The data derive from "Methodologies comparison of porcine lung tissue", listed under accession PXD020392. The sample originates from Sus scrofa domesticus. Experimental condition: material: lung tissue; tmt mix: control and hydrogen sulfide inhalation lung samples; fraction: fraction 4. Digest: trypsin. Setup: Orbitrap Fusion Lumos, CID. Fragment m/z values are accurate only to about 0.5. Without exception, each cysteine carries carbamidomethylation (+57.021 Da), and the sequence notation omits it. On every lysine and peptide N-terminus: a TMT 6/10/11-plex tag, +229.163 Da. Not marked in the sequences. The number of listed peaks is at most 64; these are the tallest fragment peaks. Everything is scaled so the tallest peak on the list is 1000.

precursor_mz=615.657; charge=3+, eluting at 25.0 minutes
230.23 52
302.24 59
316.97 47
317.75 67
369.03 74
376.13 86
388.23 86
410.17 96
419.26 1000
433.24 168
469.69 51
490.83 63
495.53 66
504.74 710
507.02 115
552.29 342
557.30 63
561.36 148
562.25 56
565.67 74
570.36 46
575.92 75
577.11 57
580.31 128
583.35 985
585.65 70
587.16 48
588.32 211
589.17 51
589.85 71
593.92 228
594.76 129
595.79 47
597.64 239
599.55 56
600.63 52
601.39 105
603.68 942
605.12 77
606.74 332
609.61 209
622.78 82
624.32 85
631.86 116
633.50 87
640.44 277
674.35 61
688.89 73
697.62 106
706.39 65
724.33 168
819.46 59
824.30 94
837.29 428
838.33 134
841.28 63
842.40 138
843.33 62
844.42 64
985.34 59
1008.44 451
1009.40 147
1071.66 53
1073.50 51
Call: AGPQGPP(ox)GTP(ox)GSM(ox)GK
ID confidence: moderate, 70%
Fragment matches:
230.23 52 (?)
302.24 59 (?)
316.97 47 (?)
317.75 67 (?)
369.03 74 (?)
376.13 86 (y1)
388.23 86 (?)
410.17 96 (?)
419.26 1000 (y6^2)
433.24 168 (y2)
469.69 51 (y7^2)
490.83 63 (?)
495.53 66 (?)
504.74 710 (b9^2)
507.02 115 (?)
552.29 342 (b10-H2O^2)
557.30 63 (?)
561.36 148 (b10^2)
562.25 56 (?)
565.67 74 (?)
570.36 46 (?)
575.92 75 (?)
577.11 57 (?)
580.31 128 (y3)
583.35 985 (b4)
585.65 70 (?)
587.16 48 (?)
588.32 211 (?)
589.17 51 (?)
589.85 71 (b11^2)
593.92 228 (?)
594.76 129 (?)
595.79 47 (?)
597.64 239 (?)
599.55 56 (?)
600.63 52 (?)
601.39 105 (?)
603.68 942 (y10^2)
605.12 77 (?)
606.74 332 (?)
609.61 209 (p-H2O^3)
622.78 82 (y11-H2O^2)
624.32 85 (b12-H2O^2)
631.86 116 (y11^2)
633.50 87 (b12^2)
640.44 277 (b5)
674.35 61 (?)
688.89 73 (?)
697.62 106 (?)
706.39 65 (y5-H2O)
724.33 168 (y5)
819.46 59 (y6-H2O)
824.30 94 (?)
837.29 428 (y6)
838.33 134 (y6 13C)
841.28 63 (?)
842.40 138 (?)
843.33 62 (?)
844.42 64 (?)
985.34 59 (?)
1008.44 451 (b9)
1009.40 147 (b9 13C)
1071.66 53 (?)
1073.50 51 (?)